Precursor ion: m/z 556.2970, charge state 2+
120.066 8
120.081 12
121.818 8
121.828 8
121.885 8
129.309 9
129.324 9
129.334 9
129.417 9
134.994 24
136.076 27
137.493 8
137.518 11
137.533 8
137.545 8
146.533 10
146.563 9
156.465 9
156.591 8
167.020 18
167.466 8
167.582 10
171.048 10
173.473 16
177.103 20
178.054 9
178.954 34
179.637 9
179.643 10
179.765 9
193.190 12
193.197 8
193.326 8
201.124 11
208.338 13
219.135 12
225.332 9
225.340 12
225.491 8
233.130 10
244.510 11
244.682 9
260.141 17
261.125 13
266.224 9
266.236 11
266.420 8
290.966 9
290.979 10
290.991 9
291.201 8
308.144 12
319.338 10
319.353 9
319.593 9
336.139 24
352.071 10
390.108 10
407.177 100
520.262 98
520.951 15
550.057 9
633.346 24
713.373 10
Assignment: [Carbamidomethyl]-FMALLPYVT
Est. probability: 0.75
Precursor neutral mass: 1110.579 Da
Identified fragments: 120.066 [y1]; 120.081 [F immonium]; 136.076 [Y immonium]; 177.103 [a1]; 201.124 [y2-H2O]; 219.135 [y2]; 308.144 [a2]; 336.139 [b2]; 407.177 [b3]; 520.262 [b4]; 633.346 [b5]

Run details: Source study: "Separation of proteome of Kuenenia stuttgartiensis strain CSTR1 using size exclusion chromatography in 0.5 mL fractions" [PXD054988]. The sample comes from Candidatus Kuenenia stuttgartensis. Experimental condition: run type: fraction series; strain: CSTR1; material: cell extract; extract: size exclusion fraction F3 (0.5 mL); fraction: F3. The peptides result from digestion with trypsin. How were the spectra acquired? On Orbitrap Fusion, using HCD.